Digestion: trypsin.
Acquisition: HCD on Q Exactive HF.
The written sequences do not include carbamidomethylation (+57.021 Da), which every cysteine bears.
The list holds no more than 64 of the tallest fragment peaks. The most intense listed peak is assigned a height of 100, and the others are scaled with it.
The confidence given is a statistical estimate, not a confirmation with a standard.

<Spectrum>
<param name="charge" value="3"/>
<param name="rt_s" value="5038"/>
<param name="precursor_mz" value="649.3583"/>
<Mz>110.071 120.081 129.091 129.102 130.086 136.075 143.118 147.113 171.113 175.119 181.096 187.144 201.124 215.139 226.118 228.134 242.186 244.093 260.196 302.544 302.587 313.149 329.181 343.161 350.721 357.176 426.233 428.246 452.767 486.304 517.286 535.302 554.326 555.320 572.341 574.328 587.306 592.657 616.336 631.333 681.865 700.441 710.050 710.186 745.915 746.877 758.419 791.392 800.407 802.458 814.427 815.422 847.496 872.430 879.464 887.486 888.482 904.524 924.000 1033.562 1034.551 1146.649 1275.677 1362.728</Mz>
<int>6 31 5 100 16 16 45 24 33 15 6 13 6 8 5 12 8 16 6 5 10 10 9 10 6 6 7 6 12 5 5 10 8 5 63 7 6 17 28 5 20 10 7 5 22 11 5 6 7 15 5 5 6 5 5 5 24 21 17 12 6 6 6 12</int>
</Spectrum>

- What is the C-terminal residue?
  That is lysine (K).

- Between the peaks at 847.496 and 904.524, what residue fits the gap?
  The spacing comes out at 57.028. That corresponds to glycine (G), residue mass 57.021.

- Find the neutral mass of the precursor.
  A neutral mass of 1945.053 Da follows from (m/z − 1.00728) × 3.

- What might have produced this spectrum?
  VAGDLKSELEGFKPTNLK, very high

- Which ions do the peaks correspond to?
  147.11 y1; 260.20 y2; 572.34 y5; 700.44 y6; 350.72 y6^2; 847.50 y7; 904.52 y8; 452.77 y8^2; 1033.56 y9; 517.29 y9^2; 1146.65 y10; 1275.68 y11; 1362.73 y12; 681.87 y12^2; 745.92 y13^2; 802.46 y14^2; 888.48 y16^2; 592.66 y16^3; 924.00 y17^2; 616.34 y17^3; 171.11 b2; 228.13 b3; 343.16 b4; 800.41 b8; 129.10 y1-18; 130.09 y1-17; 242.19 y2-18; 554.33 y5-18; 555.32 y5-17; 887.49 y8-17; 879.46 y16-18^2; 143.12 a2; 244.09 AGD internal; 313.15 PTN internal; 329.18 TNL internal; 357.18 AGDL internal; 426.23 PTNL internal; 120.08 immonium F